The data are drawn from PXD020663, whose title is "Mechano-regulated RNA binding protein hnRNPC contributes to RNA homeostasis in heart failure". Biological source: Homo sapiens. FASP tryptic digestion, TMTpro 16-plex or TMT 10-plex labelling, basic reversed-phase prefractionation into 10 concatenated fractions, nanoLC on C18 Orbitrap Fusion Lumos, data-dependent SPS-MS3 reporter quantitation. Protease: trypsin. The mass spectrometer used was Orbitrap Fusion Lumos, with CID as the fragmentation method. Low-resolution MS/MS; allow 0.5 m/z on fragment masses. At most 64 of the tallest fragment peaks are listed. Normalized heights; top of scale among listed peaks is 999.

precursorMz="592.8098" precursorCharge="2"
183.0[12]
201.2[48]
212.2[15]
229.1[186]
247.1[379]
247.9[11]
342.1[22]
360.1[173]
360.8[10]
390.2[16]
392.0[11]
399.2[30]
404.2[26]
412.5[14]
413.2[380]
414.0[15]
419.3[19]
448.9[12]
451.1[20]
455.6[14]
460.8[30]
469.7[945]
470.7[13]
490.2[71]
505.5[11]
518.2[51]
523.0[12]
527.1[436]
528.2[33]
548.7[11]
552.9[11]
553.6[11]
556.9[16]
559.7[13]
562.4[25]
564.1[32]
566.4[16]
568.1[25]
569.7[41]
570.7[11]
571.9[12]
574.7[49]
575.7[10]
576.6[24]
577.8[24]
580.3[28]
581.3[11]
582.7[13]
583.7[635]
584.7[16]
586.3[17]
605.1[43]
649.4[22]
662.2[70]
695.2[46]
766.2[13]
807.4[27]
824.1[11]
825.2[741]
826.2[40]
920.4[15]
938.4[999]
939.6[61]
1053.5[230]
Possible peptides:
1. [+304.2071]-NADGYIDL (confidence 99%)
Modifications: a TMTpro tag on the N-terminus | Elemental formula: C46[13C]7H82N10[15N]2O18 | Monoisotopic mass: 1183.6046 Da | Precursor error: +0.4 ppm | Cleavages seen: 6 of 7 | Source protein: Troponin C, slow skeletal and cardiac muscles (TNNC1, P63316) | Taxon: Homo sapiens | Specificity: one end was not made by the enzyme
Fragment assignments:
183.0[12] <?>
201.2[48] <?>
212.2[15] <?>
229.1[186] <y2-H2O>
247.1[379] <y2>
247.9[11] <?>
342.1[22] <y3-H2O>
360.1[173] <y3>
360.8[10] <?>
390.2[16] <?>
392.0[11] <?>
399.2[30] <?>
404.2[26] <?>
412.5[14] <?>
413.2[380] <?>
414.0[15] <?>
419.3[19] <?>
448.9[12] <?>
451.1[20] <?>
455.6[14] <?>
460.8[30] <?>
469.7[945] <?>
470.7[13] <?>
490.2[71] <b2>
505.5[11] <?>
518.2[51] <?>
523.0[12] <?>
527.1[436] <?>
528.2[33] <?>
548.7[11] <?>
552.9[11] <?>
553.6[11] <?>
556.9[16] <?>
559.7[13] <?>
562.4[25] <y5-H2O>
564.1[32] <?>
566.4[16] <?>
568.1[25] <?>
569.7[41] <?>
570.7[11] <?>
571.9[12] <?>
574.7[49] <?>
575.7[10] <?>
576.6[24] <?>
577.8[24] <?>
580.3[28] <y5>
581.3[11] <y5 isotope>
582.7[13] <?>
583.7[635] <precursor-H2O++>
584.7[16] <?>
586.3[17] <?>
605.1[43] <b3>
649.4[22] <?>
662.2[70] <b4>
695.2[46] <y6>
766.2[13] <?>
807.4[27] <b5-H2O>
824.1[11] <?>
825.2[741] <b5>
826.2[40] <b5 isotope>
920.4[15] <?>
938.4[999] <b6>
939.6[61] <?>
1053.5[230] <b7>